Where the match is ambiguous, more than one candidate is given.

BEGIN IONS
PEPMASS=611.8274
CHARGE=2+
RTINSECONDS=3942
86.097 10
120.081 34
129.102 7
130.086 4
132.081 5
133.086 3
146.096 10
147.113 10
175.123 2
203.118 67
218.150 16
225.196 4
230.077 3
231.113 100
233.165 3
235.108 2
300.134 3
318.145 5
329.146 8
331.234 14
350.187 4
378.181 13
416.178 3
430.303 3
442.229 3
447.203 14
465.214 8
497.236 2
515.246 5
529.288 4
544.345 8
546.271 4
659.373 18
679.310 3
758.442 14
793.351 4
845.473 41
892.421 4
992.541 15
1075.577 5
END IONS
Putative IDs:
#1 (+26)-FGFSVDNVLAK - likely
Observed mass: 1221.640 Da
Peaks accounted for:
y1 +K: 147.113
y2 +A: 218.150
y3 +L: 331.234
y4 +V: 430.303
y5 +N: 544.345
y6 +D: 659.373
y7 +V: 758.442
y8 +S: 845.473
y9 +F: 992.541
b2 +(+26)-FG: 231.113
b3 +F: 378.181
b4 +S: 465.214
b6 +VD: 679.310
b7 +N: 793.351
b8 +V: 892.421
y1-H2O: 129.102
y1-NH3: 130.086
b4-H2O: 447.203
b5-H2O: 546.271
a1: 146.096
a2: 203.118
a3: 350.187
int. DN: 230.077
int. FS: 235.108
int. VDN: 329.146
int. SVDN: 416.178
int. DNVL: 442.229
imm. L/I: 86.097
imm. F: 120.081

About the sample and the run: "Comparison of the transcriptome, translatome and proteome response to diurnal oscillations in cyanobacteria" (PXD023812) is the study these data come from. Sample origin: Synechocystis sp. PCC 6803 substr. GT-I. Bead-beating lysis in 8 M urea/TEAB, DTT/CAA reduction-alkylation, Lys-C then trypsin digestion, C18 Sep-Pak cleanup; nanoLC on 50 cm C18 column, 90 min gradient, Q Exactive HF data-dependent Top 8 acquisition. Sample details: strain: PCC 6803 substrain GT-I; material: cells; medium: BG-11; setting: turbidostat photobioreactor, artificial day-night light regime, 7% CO2. Protease used: trypsin. MS instrument: Q Exactive HF | fragmentation: HCD.